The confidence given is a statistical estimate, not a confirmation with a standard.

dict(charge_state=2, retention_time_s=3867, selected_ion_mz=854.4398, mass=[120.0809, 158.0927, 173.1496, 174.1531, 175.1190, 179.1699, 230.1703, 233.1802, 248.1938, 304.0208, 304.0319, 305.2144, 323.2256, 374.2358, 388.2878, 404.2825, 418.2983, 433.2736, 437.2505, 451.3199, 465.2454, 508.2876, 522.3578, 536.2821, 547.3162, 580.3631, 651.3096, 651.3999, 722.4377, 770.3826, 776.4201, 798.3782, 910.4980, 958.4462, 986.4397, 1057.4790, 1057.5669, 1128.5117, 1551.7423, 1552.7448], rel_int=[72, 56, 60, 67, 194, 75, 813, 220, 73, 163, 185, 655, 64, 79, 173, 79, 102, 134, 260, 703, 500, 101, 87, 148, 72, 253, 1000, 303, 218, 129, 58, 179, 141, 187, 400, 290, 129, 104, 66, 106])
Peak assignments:
120.0809  F immonium
305.2144  whole tag
437.2505  a1
451.3199  y1
465.2454  b1
508.2876  a2
536.2821  b2
580.3631  y2
651.3096  b3
651.3999  y3
722.4377  y4
770.3826  a4
798.3782  b4
910.4980  y6
958.4462  a6
986.4397  b6
1057.4790  b7
1057.5669  y7
1128.5117  b8
Potential peptides:
1) [+304.2071]-C[+57.0215]ADFGMAAEK[+304.2071] - 99%
Formula: C61[13C]14H120N14[15N]4O22S2; Precursor mass error: +2.0 ppm; Bond coverage: 8 of 9; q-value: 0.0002; Source protein: Propionyl-CoA carboxylase beta chain, mitochondrial (Pccb, P07633); Position in protein: 92-101

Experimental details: The sample under study is from Rattus norvegicus. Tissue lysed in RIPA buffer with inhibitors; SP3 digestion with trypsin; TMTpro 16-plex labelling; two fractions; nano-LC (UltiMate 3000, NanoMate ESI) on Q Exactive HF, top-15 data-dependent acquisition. Recorded for this sample: strain: Wistar (RjHan:WI), male; material: liver; fraction: 1. Digestion protease: trypsin. Measured on Q Exactive HF (HCD).